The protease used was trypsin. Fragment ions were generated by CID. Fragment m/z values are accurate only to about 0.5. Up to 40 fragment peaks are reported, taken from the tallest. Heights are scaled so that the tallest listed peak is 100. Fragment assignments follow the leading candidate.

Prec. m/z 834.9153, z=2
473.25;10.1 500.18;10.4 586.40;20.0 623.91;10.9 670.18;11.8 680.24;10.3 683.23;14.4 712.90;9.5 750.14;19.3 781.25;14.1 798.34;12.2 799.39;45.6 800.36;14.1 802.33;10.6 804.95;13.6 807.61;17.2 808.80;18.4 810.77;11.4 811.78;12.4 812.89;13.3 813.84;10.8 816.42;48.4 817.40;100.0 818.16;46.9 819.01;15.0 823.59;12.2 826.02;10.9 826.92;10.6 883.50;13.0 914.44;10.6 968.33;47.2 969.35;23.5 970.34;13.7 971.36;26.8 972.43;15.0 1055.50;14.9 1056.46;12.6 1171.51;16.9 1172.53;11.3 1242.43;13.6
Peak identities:
y4: 500.18
y6 +GI: 670.18
y7 +E: 799.39
y8 +D: 914.44
y9 +G: 971.36
y11 +SL: 1171.51
y11^2: 586.40
y12 +A: 1242.43
y7-18: 781.25
b7-18: 680.24
parent-18^2: 826.02
y7 isotope: 800.36
y9 isotope: 972.43
y11 isotope: 1172.53
Suggested sequence: SPNQASLGDEGIDLPR [0.99]
Modified residues: none; Precursor error: +2.7 ppm; Backbone bonds with an ion: 7 of 15; Precursor neutral mass: 1667.816 Da; Stretches of unproven order: S1-Q4, S6-L7, G11-I12, D13-R16